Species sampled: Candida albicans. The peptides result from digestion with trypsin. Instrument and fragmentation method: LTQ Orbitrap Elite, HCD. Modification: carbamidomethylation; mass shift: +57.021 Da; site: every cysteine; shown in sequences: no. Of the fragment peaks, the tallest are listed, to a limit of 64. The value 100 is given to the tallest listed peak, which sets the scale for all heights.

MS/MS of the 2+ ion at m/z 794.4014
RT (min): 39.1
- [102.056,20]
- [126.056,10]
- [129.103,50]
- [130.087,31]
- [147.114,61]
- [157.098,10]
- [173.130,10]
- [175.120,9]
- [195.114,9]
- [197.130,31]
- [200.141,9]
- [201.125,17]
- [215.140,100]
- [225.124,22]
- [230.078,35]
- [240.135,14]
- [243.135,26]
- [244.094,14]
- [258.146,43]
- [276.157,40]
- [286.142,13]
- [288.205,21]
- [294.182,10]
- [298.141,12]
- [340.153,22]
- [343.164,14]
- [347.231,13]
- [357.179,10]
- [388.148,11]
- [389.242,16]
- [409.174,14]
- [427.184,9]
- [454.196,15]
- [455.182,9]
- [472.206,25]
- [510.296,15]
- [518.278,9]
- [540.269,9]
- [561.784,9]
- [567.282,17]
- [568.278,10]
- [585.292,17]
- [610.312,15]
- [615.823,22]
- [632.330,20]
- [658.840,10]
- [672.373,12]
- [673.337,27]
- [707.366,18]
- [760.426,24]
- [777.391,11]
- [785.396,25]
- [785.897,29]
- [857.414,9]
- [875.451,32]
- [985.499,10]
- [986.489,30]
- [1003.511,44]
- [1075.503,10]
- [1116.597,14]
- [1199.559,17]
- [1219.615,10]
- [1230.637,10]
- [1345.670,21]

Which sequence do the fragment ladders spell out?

For the precursor at m/z 794.4014 in charge state 2+, the neutral mass is 1586.788 Da.

y series, reading in from the C-terminus, initial value water plus a proton (19.018):
y1 147.114: +128.096 = K
y2 276.157: +129.043 = E
y3 389.242: +113.085 = L/I
y5 632.330: +243.088 = a gap, perhaps D + Q, or E + N, or G + W
y6 760.426: +128.096 = K
y7 875.451: +115.025 = D
y8 1003.511: +128.060 = Q
y9 1116.597: +113.086 = L/I
y10 1230.637: +114.040 = N
y11 1345.670: +115.033 = D
Remaining mass between the last y ion and MH+: 242.13 = a gap, perhaps E + L/I, or K + N

b fragments, read from the N-terminus, starting with one proton (1.007):
b2 243.135: +242.128 = a gap, perhaps E + L/I, or K + N
b4 472.206: +229.071 = a gap, perhaps D + N
b5 585.292: +113.086 = L/I
b(n) 1199.559: +614.267 = a gap (residues unknown)
What is left from the last b ion to MH+ less water: 370.23 = a gap (residues unknown)

That gives <gap 242.128>DNLQDK<gap 243.088>LEK; these steps do not settle the rest. Any L could be I.

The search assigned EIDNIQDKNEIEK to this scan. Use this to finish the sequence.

242.128: EI, 242.127 by calculation
243.088: NE, 243.086 by calculation
Its calculated mass is 1586.779 Da, and the precursor gives 1586.788.

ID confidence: 99%
Ion assignments: a2 (215.140) | y1 (147.114) | y1-H2O (129.103) | y8 (1003.511) | y2-H2O (258.146) | y2 (276.157) | internal DN (230.078) | y7 (875.451) | y1-NH3 (130.087) | y8-NH3 (986.489) | precursor-H2O++ isotope (785.897) | y11++ (673.337) | b2 (243.135) | precursor-H2O++ (785.396) | b4 (472.206) | y6 (760.426) | b2-H2O (225.124) | y10++ (615.823) | b3-H2O (340.153) | y11 (1345.670) | a1 (102.056) | y5 (632.330) | b5-H2O (567.282) | b5 (585.292) | b10 (1199.559) | y3 (389.242) | b4-H2O (454.196) | y9 (1116.597) | internal IDN (343.164) | internal QD (244.094) | y8-H2O (985.499) | y10 (1230.637) | internal IQD (357.179) | b4-NH3 (455.182)